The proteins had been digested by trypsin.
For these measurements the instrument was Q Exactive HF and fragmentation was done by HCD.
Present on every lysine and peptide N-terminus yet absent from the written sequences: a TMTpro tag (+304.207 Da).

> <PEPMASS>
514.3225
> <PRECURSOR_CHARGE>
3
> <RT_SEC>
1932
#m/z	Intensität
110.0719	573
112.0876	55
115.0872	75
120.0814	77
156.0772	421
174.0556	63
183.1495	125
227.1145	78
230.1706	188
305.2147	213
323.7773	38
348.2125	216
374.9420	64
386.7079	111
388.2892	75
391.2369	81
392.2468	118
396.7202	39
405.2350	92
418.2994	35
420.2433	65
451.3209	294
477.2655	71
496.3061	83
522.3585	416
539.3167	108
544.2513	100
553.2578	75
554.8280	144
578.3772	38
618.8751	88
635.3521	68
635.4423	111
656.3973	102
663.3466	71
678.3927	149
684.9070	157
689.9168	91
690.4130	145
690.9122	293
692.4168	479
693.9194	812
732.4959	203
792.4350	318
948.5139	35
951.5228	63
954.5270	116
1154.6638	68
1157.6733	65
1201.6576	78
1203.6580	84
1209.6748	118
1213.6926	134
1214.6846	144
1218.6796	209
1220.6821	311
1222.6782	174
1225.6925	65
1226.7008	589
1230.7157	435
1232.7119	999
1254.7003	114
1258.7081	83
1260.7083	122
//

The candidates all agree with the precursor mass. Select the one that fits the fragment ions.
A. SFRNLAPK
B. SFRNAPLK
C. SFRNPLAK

C.

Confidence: very strong
Ion assignments: {"Imm-R-NH3": 112.0876, "Imm-F": 120.0814, "tag ion": 305.2147, "b3++": 348.2125, "b1": 392.2468, "b4-NH3++": 396.7202, "b4++": 405.2350, "y1": 451.3209, "y2": 522.3585, "b2": 539.3167, "y3": 635.4423, "b3-NH3": 678.3927, "y4": 732.4959, "b4-NH3": 792.4350}